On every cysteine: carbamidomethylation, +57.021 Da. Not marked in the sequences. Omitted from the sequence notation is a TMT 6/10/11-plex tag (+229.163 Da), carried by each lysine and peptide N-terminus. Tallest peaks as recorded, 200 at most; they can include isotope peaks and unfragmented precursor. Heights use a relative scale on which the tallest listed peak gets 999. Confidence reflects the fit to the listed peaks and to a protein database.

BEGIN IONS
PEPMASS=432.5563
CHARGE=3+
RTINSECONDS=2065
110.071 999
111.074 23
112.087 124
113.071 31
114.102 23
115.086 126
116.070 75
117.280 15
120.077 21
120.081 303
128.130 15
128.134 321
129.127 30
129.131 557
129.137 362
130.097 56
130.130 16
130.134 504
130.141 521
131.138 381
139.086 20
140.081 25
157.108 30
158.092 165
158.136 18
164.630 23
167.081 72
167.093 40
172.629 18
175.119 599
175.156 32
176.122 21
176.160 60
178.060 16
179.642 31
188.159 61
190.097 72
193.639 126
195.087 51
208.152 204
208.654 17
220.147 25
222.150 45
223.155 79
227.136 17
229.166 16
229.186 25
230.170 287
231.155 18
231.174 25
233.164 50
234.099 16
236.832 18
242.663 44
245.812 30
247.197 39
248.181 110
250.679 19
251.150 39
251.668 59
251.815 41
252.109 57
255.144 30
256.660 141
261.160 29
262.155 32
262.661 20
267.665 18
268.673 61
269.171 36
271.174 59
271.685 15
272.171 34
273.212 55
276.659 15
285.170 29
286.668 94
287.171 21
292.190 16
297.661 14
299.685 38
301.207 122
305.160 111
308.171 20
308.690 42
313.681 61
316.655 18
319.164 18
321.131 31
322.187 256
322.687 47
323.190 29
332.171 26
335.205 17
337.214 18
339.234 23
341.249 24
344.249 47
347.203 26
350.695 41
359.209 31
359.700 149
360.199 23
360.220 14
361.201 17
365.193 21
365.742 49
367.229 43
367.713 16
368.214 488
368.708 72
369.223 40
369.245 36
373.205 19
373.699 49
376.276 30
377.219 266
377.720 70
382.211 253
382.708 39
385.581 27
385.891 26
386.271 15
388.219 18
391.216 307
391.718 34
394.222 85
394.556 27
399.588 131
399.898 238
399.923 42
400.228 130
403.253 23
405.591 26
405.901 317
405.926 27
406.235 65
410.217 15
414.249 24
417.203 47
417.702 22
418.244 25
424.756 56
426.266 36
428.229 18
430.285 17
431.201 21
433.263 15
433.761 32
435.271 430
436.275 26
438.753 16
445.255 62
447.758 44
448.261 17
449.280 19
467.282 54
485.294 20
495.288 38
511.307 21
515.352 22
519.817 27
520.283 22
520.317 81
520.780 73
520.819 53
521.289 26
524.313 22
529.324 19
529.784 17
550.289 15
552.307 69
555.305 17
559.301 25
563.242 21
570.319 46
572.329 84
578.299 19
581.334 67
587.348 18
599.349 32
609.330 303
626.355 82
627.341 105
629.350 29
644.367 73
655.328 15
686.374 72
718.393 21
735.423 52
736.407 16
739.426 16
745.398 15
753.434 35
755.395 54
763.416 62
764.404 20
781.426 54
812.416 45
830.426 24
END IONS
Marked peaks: 110.071 immonium H, 175.119 y1, 129.131 reporter ion, 130.141 reporter ion, 130.134 reporter ion, 435.271 y3, 131.138 reporter ion, 129.137 reporter ion, 128.134 reporter ion, 120.081 immonium F, 230.170 cleaved tag, 322.187 y2, 382.211 b6-H3PO4(2+), 399.898 parent-H3PO4(3+), 158.092 y1-NH3, 256.660 b3-H3PO4(2+), 400.228 parent-H3PO4(3+) 13C, 193.639 b1(2+), 112.087 immonium R-NH3, 305.160 y2-NH3, 286.668 y4(2+), 572.329 y4, 626.355 b5-H3PO4, 223.155 int(HI-CO), 686.374 y6, 763.416 b6-H3PO4, 313.681 b5-H3PO4(2+), 252.109 int(GGH), 755.395 y7-H3PO4, 195.087 int(GH), 233.164 int(IF-CO), 222.150 b2(2+), 812.416 y8-H3PO4, 167.093 int(GH-CO), 251.150 int(HI), 426.266 b2-NH3, 157.108 y1-H2O, 129.127 reporter ion, 285.170 b4-H3PO4(2+), 261.160 int(IF), 629.350 y5, 323.190 y2 13C, 436.275 y3 13C, 231.174 cleaved tag 13C, 418.244 y3-NH3, 111.074 immonium H 13C, 287.171 y4(2+) 13C, 176.122 y1 13C, 365.193 int(GGHI), 308.171 int(GHI), 555.305 y4-NH3, 438.753 b7-H3PO4(2+), 130.130 reporter ion, 128.130 reporter ion, 386.271 b1
Best candidate: RGS[Phospho]GGHIFR [confident, 99%]
Formula: C50[13C]4H88N18[15N]O16P
Error: -2.1 ppm
Share of listed intensity explained: 54%
Bond coverage: 8 of 8
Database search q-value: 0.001
Protein match: Isoform 8 of Erbin (ERBIN, Q96RT1-8)
Location: 1251-1259
Taxon: Homo sapiens
Order not fixed by the main ion series: none

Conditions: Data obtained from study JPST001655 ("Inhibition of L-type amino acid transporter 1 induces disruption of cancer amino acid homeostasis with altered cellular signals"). The sample material stems from Homo sapiens. Sample details: material: biliary tract cancer cells; strain: KKU-213; time: 30 min; extract: Fe(III)-IMAC phosphopeptide enrichment. The sample was digested using trypsin. Source instrument: Q Exactive.